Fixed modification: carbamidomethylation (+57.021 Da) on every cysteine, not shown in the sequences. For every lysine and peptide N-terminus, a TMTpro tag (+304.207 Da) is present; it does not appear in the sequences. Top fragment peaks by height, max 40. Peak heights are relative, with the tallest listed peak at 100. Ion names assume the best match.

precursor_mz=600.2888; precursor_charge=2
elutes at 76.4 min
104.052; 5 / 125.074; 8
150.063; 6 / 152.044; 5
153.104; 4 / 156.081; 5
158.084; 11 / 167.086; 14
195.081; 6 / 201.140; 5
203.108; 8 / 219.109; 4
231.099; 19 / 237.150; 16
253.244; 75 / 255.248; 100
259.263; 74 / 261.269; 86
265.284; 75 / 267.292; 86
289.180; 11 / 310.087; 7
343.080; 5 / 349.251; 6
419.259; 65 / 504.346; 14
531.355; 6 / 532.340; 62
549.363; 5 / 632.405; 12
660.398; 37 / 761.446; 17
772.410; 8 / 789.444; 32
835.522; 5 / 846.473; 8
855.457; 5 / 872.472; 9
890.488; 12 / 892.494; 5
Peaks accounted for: immonium M = 104.052, y2 = 310.087, b1 = 419.259, a2 = 504.346, b2 = 532.340, a3 = 632.405, b3 = 660.398, a4 = 761.446, b4-NH3 = 772.410, b4 = 789.444, b5-H2O = 872.472, b5 = 890.488
Putative peptide: NIQETCM
Posterior probability: 95%
Alternative assignments: n/a
Mods: only the fixed ones
Calculated monoisotopic mass: 1198.5647 Da
Error: -1.4 ppm
Precursor neutral mass: 1198.563 Da
Termini: one end was not made by the enzyme

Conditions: Species of origin: Cricetulus griseus. Experimental condition: run type: fraction series; strain: CHO-K1 GS; material: cells; extract: tryptic peptides, high pH reversed-phase fraction; fraction: fraction 1. Digestion enzyme: trypsin. What were the spectra measured on? timsTOF Pro.